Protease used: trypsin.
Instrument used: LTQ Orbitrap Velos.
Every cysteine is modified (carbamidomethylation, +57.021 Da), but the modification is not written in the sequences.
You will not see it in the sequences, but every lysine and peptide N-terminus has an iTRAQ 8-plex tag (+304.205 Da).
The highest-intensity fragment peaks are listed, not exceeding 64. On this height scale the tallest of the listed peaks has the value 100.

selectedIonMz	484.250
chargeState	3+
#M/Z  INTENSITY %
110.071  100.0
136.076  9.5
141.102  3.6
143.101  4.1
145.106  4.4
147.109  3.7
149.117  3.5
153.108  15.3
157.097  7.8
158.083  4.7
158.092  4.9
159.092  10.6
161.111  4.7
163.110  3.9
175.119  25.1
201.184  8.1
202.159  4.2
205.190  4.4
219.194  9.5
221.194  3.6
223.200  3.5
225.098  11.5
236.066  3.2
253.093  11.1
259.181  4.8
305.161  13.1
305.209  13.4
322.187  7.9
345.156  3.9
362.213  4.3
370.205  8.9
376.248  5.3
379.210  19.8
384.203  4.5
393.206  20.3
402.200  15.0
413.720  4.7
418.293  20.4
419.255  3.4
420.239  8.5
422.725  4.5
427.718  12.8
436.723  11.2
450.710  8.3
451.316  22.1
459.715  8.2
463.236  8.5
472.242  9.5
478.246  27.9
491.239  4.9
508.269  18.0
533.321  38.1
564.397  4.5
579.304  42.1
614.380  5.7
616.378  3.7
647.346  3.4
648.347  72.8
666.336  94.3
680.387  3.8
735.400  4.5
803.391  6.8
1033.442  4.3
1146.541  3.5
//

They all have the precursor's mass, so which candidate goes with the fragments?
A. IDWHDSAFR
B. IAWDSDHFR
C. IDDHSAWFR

Pick C, IDDHSAWFR.

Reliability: 99%
Peak assignments: {"y(1)": 175.119, "y(2)": 322.187, "y(3)": 508.269, "y(4)": 579.304, "y(5)": 666.336, "y(6)": 803.391, "y(6)++": 402.200, "y(7)++": 459.715, "y(8)": 1033.442, "y(8)+++": 345.156, "b(1)": 418.293, "b(2)": 533.321, "b(3)": 648.347, "b(4)++": 393.206, "b(5)++": 436.723, "b(6)++": 472.242, "y(1)-NH3": 158.092, "y(2)-NH3": 305.161, "y(3)-NH3": 491.239, "y(7)-H2O++": 450.710, "b(4)-H2O++": 384.203, "b(5)-H2O++": 427.718, "b(6)-H2O++": 463.236, "p-H2O+++": 478.246, "internal HS": 225.098, "internal DH": 253.093, "immonium H": 110.071, "immonium W": 159.092}